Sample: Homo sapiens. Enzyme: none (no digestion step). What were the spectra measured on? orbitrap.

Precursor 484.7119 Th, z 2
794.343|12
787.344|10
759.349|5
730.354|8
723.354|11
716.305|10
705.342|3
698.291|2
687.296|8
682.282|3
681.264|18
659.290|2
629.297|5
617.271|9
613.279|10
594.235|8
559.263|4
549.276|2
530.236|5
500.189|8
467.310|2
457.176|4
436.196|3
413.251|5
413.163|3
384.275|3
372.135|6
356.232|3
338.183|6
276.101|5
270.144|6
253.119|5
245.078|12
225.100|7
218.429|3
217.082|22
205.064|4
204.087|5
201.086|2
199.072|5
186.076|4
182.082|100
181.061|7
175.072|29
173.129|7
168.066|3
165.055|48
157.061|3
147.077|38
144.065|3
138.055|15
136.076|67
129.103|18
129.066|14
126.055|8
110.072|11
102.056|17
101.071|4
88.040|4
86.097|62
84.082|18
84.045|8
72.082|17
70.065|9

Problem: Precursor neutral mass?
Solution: Multiplying (m/z − 1.00728) by 2 gives a neutral mass of 967.409 Da.

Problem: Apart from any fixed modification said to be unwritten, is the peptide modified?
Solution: Yes. To report: oxidation on M6.

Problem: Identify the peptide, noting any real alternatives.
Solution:
#1 SSLSHM[Oxidation]GAY | firm

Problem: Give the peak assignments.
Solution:
y1: 182.082
imm(Y): 136.076
imm(L/I): 86.097
a2: 147.077
b2: 175.072
y6: 681.264
GA internal: 129.066
y7: 794.343
imm(H): 110.072
b8: 787.344
b7: 716.305
y6-CH4SO: 617.271
y7-CH4SO: 730.354
y5: 594.235
SH internal: 225.100
SHM[Oxidation] internal: 372.135
b3-H2O: 270.144
LSH internal: 338.183
M[Oxidation]GA internal: 276.101
y2: 253.119
y5-CH4SO: 530.236
a8: 759.349
M[Oxidation]G internal: 205.064
y4: 457.176
GA-CO internal: 101.071
HM[Oxidation]GA internal: 413.163
b2-H2O: 157.061
b6: 659.290
b7-H2O: 698.291

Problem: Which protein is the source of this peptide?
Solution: Pleckstrin homology-like domain family B member 2 (PHLDB2, Q86SQ0), residues 244 to 252.

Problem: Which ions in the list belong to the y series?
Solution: y1, y2, y4, y5, y6 and y7.